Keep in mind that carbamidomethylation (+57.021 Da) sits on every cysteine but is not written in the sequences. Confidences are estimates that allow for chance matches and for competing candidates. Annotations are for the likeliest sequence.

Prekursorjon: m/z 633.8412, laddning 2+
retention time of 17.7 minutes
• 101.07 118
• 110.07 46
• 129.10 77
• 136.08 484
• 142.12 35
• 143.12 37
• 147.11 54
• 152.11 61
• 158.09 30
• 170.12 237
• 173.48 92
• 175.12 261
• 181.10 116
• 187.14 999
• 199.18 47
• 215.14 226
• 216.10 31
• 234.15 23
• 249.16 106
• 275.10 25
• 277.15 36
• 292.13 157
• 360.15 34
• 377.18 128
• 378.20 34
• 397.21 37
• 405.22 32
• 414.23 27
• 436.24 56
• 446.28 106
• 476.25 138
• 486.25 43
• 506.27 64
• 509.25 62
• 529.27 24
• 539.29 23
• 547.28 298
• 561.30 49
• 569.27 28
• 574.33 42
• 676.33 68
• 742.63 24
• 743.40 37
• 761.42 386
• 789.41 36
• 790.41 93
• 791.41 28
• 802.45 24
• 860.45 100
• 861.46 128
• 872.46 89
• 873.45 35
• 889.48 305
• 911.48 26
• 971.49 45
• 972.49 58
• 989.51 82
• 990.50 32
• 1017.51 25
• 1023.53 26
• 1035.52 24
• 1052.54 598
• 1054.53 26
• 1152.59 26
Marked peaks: 175.12: y1 +R, 377.18: y3 +SD, 476.25: y4 +V, 547.28: y5 +A, 761.42: y6 +K[hydroxyisobutyryl], 889.48: y7 +Q, 1052.54: y8 +Y, 215.14: b2 +TI, 378.20: b3 +Y, 506.27: b4 +Q, 158.09: y1-NH3, 360.15: y3-NH3, 529.27: y5-H2O, 872.46: y7-NH3, 436.24: y7-H2O²⁺, 187.14: a2, 249.16: int IY-CO, 277.15: int IY, 292.13: int YQ, 405.22: int IYQ, 414.23: int QK[hydroxyisobutyryl]A, 101.07: imm. Q, 136.08: imm. Y
Assignment: TIYQK[hydroxyisobutyryl]AVSDR
Confidence: good
PTMs: hydroxyisobutyrylation on K5 | Molecular formula: C55H91N15O19 | Mass error: +5.0 ppm | Share of listed intensity explained: 68% | Backbone bonds with an ion: 7 of 9 | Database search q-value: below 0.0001 | Residues the ladder does not order: T1-I2, S8-D9

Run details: This one is from Mus musculus. The proteins had been digested by trypsin. Recorded with HCD fragmentation (instrument: Q Exactive Plus).